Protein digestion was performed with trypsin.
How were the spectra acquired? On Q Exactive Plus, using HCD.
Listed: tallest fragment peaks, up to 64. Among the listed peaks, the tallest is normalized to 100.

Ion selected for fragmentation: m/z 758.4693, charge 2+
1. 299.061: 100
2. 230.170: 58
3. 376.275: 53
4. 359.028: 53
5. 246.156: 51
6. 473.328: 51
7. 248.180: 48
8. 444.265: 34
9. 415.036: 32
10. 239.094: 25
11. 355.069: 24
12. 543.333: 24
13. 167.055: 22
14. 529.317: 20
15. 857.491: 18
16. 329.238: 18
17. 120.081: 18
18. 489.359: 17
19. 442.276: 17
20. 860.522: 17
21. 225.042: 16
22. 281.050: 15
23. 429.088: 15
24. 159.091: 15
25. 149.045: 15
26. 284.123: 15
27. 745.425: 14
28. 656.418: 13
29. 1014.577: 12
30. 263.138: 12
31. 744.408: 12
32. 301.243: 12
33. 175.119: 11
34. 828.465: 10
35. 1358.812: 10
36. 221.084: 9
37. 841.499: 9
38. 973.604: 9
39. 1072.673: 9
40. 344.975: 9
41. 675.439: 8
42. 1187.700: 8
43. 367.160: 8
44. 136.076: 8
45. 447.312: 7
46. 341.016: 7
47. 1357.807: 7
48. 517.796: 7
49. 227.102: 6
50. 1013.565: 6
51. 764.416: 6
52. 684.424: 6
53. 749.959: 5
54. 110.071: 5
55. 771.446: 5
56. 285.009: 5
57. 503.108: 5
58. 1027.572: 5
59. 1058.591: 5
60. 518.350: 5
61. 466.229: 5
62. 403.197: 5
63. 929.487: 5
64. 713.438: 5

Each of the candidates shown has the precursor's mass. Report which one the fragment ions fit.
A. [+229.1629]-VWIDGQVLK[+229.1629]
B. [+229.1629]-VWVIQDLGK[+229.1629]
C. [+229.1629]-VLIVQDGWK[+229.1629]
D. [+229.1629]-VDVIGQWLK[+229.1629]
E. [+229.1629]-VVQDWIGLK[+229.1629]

[+229.1629]-VDVIGQWLK[+229.1629], choice D. Matching b and y ions: 5 for A, 3 for B, 3 for C, 14 for D and 5 for E.

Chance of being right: 99%
Peak identities:
230.170 cleaved tag
376.275 y1
444.265 b2
543.333 b3
329.238 b1
489.359 y2
860.522 y5
159.091 immonium W
656.418 b4
301.243 a1
841.499 b6
973.604 y6
1072.673 y7
675.439 y3
1187.700 y8
749.959 prec-NH3++
1027.572 b7
713.438 b5